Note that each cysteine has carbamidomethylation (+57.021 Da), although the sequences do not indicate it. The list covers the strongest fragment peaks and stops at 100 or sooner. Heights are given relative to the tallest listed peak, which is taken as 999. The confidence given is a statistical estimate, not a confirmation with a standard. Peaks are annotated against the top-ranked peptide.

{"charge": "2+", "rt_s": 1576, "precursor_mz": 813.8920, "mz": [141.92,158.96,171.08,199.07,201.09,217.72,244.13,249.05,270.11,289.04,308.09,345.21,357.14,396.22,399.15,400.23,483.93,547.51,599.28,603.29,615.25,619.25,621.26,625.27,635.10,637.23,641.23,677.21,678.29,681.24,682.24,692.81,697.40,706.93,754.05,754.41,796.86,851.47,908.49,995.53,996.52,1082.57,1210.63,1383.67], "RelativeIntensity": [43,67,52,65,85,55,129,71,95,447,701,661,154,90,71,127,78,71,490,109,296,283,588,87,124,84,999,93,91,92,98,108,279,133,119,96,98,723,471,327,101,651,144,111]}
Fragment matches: y2+ +PQ (244.13) | y3+ +R (400.23) | y6+ +PSL (697.40) | y7+ +G (754.41) | y8+ +P (851.47) | y9+ +G (908.49) | y10+ +S (995.53) | y11+ +S (1082.57) | y12+ +Q (1210.63) | b14+ (1383.67) | b2-H2O+ (199.07) | b3-H2O+ (270.11) | b4-H2O+ (399.15)
Peptide: ESAEQSSGPGPSLRPQ
ID confidence: very high, 99%
Not ruled out: none found
Modified residues: none
Elemental formula: C66H107N21O27
Calculated monoisotopic mass: 1625.7645 Da
Source protein: Protein PRRC2A (PRRC2A, P48634)
Residues: 187-202
Observed mass: 1625.769 Da
Residues whose order the peaks leave open: E1-E4, P11-L13, P15-Q16

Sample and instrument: Source organism: Homo sapiens. The study asks how c-Abl phosphorylation of Y223 in the co-chaperone Aha1 changes its interactions, including with Hsp90. FLAG-tagged phosphomimetic (Y223E) and non-phosphorylatable (Y223F) Aha1 were pulled down from HEK293 cells, and their interactomes were compared by 18O-labelling quantitative proteomics with forward and reverse label swaps. The sample: material: cells; genotype: transient expression of FLAG-hAha1 Y223E and Y223F mutants; extract: anti-FLAG immunoprecipitate; mixed pull-downs: Aha1 Y223E vs Aha1 Y223F. The technique used to fragment the peptides was HCD.